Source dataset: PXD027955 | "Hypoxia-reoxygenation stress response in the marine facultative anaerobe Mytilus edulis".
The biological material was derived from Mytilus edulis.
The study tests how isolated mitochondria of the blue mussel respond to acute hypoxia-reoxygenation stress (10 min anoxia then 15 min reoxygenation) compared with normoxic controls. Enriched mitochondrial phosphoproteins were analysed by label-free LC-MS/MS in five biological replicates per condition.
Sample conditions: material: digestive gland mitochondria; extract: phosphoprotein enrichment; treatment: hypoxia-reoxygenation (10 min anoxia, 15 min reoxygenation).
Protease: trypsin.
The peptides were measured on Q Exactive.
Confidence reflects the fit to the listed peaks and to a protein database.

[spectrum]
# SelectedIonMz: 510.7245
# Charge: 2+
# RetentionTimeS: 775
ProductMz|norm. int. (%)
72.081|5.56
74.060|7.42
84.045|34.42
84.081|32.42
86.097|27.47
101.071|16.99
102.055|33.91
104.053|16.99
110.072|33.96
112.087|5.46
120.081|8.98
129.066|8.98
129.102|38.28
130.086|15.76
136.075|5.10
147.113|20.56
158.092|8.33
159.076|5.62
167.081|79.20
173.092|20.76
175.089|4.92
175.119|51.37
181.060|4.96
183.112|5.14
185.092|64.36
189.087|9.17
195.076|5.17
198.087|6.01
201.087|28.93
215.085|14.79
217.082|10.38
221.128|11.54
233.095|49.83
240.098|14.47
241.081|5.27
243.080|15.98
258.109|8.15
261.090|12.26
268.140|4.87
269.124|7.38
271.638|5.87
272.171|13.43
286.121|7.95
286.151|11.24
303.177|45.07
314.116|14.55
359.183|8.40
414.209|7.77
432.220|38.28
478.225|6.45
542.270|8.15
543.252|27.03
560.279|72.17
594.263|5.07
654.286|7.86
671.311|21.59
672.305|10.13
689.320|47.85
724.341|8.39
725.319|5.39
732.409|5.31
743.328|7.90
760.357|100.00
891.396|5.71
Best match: EMAEQEQR, probability 99%
PTMs: none; Molecular formula: C39H65N13O17S; Backbone bonds with an ion: 7 of 7; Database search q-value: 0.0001; Protein: RDX (MEDL_36806, A0A8S3T3C9); Species: Mytilus edulis; Precursor neutral mass: 1019.434 Da
Peaks accounted for: 760.357 is y6+, 560.279 is y4+, 175.119 is y1+, 233.095 is a2+, 689.320 is y5+, 303.177 is y2+, 432.220 is y3+, 84.045 is imm. E-H2O, 102.055 is a1+, 201.087 is int. AE, 543.252 is y4-NH3+, 671.311 is y5-H2O+, 173.092 is int. AE-CO, 101.071 is imm. Q, 104.053 is imm. M, 243.080 is b2-H2O+, 314.116 is b3-H2O+, 240.098 is int. EQ-H2O, 261.090 is b2+, 286.151 is y2-NH3+, 158.092 is y1-NH3+, 258.109 is int. EQ, 542.270 is y4-H2O+, 743.328 is y6-NH3+, 414.209 is y3-H2O+, 271.638 is y4-H2O++, 891.396 is y7+, 112.087 is imm. R-NH3